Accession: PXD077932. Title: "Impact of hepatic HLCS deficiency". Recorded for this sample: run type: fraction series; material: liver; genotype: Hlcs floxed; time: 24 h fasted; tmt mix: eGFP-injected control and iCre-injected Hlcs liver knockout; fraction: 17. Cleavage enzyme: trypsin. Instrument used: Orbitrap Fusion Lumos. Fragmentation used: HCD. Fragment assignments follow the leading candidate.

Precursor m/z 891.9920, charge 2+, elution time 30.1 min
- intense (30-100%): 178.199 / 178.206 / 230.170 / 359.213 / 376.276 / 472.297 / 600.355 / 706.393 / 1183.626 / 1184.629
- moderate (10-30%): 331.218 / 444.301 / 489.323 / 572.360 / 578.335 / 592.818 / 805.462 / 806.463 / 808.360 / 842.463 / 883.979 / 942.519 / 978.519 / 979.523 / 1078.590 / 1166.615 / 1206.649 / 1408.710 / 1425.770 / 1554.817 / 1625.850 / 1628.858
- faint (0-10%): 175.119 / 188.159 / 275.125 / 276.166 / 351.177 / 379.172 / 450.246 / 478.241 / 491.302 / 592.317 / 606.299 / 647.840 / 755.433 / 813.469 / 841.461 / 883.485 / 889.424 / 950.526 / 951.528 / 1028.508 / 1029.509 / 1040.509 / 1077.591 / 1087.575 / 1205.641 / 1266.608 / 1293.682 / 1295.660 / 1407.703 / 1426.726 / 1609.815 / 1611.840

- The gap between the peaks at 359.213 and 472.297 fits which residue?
  Here the gap is 113.084, a match for leucine or isoleucine (L/I) with its residue mass of 113.084.

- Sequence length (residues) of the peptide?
  12 residues in total.

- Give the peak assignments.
  intact tag 230.170; a1 331.218; b1 359.213; y1 376.276; PGSH internal 379.172; a2 444.301; b2 472.297; PGSHV internal 478.241; y2 491.302; a3 572.360; y3 578.335; y9 2+ 592.317; b3 600.355; PGSHVQ internal 606.299; y4 706.393; y5 805.462; a6 813.469; b6 841.461; prec-NH3 2+ 883.485; y6 942.519; a7 950.526; a7 M+1 951.528; b7 978.519; b7 M+1 979.523; b8 1077.591; y9 1183.626; b9 1205.641; y10-H2O 1293.682; b11 1407.703

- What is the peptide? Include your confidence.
  [TMT6plex]-ELQPGSHVQSDK[TMT6plex]
Confidence in the match: 99%
Alternatives: none in contention

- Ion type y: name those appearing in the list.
  y1, y2, y3, y4, y5, y6 and y9.

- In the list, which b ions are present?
  b1, b2, b3, b6, b7, b8, b9 and b11.

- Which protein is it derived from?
  Choline dehydrogenase, mitochondrial (Chdh, Q8BJ64), residues 487 to 498.